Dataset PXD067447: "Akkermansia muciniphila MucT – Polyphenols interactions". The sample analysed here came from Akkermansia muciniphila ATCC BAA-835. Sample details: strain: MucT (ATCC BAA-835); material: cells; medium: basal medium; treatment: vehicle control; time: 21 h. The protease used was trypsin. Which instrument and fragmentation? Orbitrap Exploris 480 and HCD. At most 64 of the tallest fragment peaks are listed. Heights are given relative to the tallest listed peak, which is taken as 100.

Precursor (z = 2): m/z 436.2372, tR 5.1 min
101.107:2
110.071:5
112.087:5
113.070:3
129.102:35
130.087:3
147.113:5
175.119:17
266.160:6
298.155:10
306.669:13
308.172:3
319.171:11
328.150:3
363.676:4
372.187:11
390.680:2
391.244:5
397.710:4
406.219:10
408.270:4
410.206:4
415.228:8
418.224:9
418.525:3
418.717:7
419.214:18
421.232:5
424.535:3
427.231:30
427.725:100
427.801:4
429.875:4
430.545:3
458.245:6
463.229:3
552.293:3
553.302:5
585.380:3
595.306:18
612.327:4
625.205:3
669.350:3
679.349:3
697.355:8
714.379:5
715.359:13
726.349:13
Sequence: KMHRGSR
Certainty: 90%
Modified residues: none; Calculated monoisotopic mass: 870.4606 Da; Explained intensity: 59%; Cleavages seen: 4 of 6; Protein: Large ribosomal subunit protein uL16 (rplP, B2UMT2); Protein positions: 12-18; Neutral mass: 870.460 Da; Stretches of unproven order: H3-R4, G5-S6
Ion assignments:
427.725,precursor-NH3++
427.231,precursor-H2O++
595.306,y5-NH3
175.119,y1
726.349,y6-NH3
306.669,y5++
372.187,y6++
319.171,y3
298.155,y5-NH3++
697.355,b6
458.245,y4-NH3
110.071,immonium H
553.302,b4
112.087,immonium R-NH3
612.327,y5
363.676,y6-NH3++
679.349,b6-H2O
101.107,a1